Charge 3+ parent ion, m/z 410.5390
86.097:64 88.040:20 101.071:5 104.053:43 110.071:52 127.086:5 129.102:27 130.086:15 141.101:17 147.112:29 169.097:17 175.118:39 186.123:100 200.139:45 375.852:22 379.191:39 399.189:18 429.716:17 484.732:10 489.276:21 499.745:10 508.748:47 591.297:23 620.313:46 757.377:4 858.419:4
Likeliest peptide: NVGTTHMNSLR
Certainty: confident, 99%
Next best: none
Modified residues: none | Elemental formula: C49H84N18O17S | Precursor error: -2.5 ppm | Explained intensity: 66% | Cleavages seen: 6 of 10 | Taxon: Pseudomonas putida | Measured neutral mass: 1228.595 Da | Order not fixed by the main ion series: N1-V2, G3-T4, N8-L10
Labelled peaks: immonium L/I (86.10), immonium M (104.05), immonium H (110.07), y_1 (175.12), a_2 (186.12), y_6++ (379.19), y_7++ (429.72), y_4 (489.28), y_9-H2O++ (499.75), y_9++ (508.75), y_5 (620.31), y_6 (757.38), y_7 (858.42)

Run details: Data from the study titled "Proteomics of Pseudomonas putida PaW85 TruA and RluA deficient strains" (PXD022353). The sample was sourced from Pseudomonas putida KT2440. Experimental condition: strain: PaW85 (KT2440 isogenic); material: whole cells; genotype: wild type; medium: M9 glucose + casamino acids; time: mid-log phase. Proteins were cut into peptides with trypsin. Analysis was carried out on LTQ Orbitrap XL.